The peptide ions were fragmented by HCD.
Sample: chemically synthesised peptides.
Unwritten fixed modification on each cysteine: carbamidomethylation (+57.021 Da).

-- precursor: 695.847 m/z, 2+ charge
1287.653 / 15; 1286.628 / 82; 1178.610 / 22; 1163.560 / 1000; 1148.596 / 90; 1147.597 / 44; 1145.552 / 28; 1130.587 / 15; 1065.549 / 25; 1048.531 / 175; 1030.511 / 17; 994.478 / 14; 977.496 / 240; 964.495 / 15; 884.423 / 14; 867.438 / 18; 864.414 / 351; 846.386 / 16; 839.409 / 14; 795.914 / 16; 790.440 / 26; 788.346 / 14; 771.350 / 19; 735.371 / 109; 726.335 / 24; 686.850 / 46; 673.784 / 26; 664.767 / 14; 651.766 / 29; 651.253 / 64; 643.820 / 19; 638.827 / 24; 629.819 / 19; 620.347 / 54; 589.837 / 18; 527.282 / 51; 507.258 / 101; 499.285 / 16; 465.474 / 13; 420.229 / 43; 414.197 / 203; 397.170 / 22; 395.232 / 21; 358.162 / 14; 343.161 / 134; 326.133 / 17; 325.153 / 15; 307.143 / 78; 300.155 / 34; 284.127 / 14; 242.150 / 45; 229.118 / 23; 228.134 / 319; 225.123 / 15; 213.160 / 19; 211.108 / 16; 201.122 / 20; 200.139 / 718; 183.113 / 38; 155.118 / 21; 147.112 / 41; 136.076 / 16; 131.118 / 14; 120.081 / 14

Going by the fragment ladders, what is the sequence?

The neutral mass calculated from the precursor m/z 695.847 and charge 2+ is 1389.679 Da.

y ladder, read from the C-terminal end, beginning with water plus a proton (19.018):
y1 147.112: +128.094 = K
y2 307.143: +160.031 = C(+57.02)
y3 420.229: +113.086 = L/I
y4 507.258: +87.029 = S
y5 620.347: +113.089 = L/I
y6 735.371: +115.024 = D
y7 864.414: +129.043 = E
y8 977.496: +113.082 = L/I
y9 1048.531: +71.035 = A
y10 1163.560: +115.029 = D
What remains between the final y ion and the whole peptide (MH+)? 227.13 = a gap consistent with A + R, or L/I + N, or Q + V

With a proton (1.007) as the starting point, the b ladder from the N-terminus reads:
b2 228.134: +227.127 = a gap consistent with A + R, or L/I + N, or Q + V
b3 343.161: +115.027 = D
b4 414.197: +71.036 = A
b5 527.282: +113.085 = L/I
b7 771.350: +244.068 = a gap consistent with D + E

Reading, N- to C-terminus: [227.127]DALEDLSLCK (unresolved stretches are given as masses). Read L as L or I.

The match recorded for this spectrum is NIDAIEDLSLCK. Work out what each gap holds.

227.127 = NI (calculated 227.127)
Its calculated mass is 1389.681 Da, and the precursor gives 1389.679.

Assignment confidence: 99%
Matched peaks: y1 147.112 | y2 307.143 | y3 420.229 | y4 507.258 | y5 620.347 | y6 735.371 | y7 864.414 | y8 977.496 | y9 1048.531 | y10 1163.560 | y11++ 638.827 | b2 228.134 | b3 343.161 | b4 414.197 | b5 527.282 | b7 771.350 | y10-H2O 1145.552 | y11-H2O++ 629.819 | b2-NH3 211.108 | b3-H2O 325.153 | b3-NH3 326.133 | b4-NH3 397.170 | a2 200.139 | a5 499.285 | internal LS-H2O 183.113 | internal LS 201.122 | internal ID 229.118 | internal IDA 300.155 | internal IED 358.162